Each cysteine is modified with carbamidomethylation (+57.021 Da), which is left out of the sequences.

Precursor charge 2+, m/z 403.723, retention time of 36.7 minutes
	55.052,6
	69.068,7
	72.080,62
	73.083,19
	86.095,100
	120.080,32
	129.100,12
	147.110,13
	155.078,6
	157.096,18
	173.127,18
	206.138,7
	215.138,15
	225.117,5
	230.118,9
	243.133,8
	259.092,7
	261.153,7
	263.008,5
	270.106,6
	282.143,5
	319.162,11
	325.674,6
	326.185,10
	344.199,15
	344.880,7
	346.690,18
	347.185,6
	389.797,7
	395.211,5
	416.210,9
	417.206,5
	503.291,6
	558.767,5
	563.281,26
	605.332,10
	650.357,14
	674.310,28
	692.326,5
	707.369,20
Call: VGFLEGGK
Confidence in the match: 95%
PTMs: none
Intensity explained: 55%
Labelled peaks: [(86.095, "imm L/I"), (72.080, "imm V"), (120.080, "imm F"), (707.369, "y7"), (157.096, "b2"), (215.138, "LE-CO internal"), (650.357, "y6"), (147.110, "y1"), (129.100, "a2"), (243.133, "LE internal"), (261.153, "y3"), (503.291, "y5"), (325.674, "y6²⁺"), (395.211, "p-NH3²⁺")]

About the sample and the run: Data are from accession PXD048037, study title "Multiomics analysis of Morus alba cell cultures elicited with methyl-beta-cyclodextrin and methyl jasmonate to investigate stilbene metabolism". Organism(s): Morus alba. Sample details: material: suspension culture cells; extract: total protein, phenol extraction, tryptic digest. The proteins were cleaved with trypsin. The measurements used 6550 iFunnel Q-TOF LC/MS as the mass spectrometer and CID for fragmentation.